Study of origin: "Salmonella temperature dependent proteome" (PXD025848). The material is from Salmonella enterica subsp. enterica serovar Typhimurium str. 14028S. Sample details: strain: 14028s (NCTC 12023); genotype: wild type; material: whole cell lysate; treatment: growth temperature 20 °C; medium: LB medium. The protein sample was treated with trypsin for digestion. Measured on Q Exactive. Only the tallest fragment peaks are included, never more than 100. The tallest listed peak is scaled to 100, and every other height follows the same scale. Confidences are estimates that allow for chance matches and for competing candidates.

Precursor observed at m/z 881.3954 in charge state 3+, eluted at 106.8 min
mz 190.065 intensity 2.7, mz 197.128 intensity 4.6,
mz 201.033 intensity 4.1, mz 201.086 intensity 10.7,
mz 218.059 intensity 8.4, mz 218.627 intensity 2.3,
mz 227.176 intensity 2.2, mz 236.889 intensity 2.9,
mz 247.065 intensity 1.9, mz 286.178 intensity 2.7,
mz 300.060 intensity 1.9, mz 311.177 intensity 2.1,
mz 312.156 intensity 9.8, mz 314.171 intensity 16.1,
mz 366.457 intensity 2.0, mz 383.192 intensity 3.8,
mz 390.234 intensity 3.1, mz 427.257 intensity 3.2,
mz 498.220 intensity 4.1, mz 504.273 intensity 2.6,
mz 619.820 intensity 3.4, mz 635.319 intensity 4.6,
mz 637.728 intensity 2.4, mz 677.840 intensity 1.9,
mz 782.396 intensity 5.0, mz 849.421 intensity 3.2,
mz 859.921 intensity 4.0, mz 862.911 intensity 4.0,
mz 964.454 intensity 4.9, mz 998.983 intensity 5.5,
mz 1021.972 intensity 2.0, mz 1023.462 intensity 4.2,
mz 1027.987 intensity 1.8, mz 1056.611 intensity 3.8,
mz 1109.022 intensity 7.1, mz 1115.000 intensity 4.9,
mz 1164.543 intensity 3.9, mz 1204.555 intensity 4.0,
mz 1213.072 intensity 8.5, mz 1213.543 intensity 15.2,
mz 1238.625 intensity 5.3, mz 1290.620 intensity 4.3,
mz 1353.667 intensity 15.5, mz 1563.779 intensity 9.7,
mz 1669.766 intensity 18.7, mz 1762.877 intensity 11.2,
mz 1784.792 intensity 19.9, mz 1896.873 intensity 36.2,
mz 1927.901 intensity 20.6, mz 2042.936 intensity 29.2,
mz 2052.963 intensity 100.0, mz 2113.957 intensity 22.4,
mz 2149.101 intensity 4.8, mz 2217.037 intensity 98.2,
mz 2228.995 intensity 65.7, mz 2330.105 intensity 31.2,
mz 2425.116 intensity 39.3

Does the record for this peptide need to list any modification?
Yes: carbamidomethylation on C2, deamidation on N7 and carbamidomethylation on C10.

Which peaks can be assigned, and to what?
390.234 [y4], 504.273 [y5 +N], 635.319 [y6 +M], 1238.625 [y11], 619.820 [y11 2+], 1353.667 [y12 +D], 1563.779 [y14 +PL], 782.396 [y14 2+], 1927.901 [y17 +GFC(+57.02)], 964.454 [y17 2+], 2042.936 [y18 +N(+0.98)], 1021.972 [y18 2+], 2113.957 [y19 +A], 2228.995 [y20 +D], 1115.000 [y20 2+], 1164.543 [y21 2+ +V], 2425.116 [y22 +P], 1213.072 [y22 2+], 218.059 [b2 +GC(+57.02)], 1204.555 [y22-NH3 2+], 190.065 [a2], 312.156 [int PVD], 383.192 [int PVDA], 498.220 [int PVDAN(+0.98)]

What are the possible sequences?
#1 GC(+57.02)PVDAN(+0.98)GFC(+57.02)PLDKFDNVMNTAAK, confident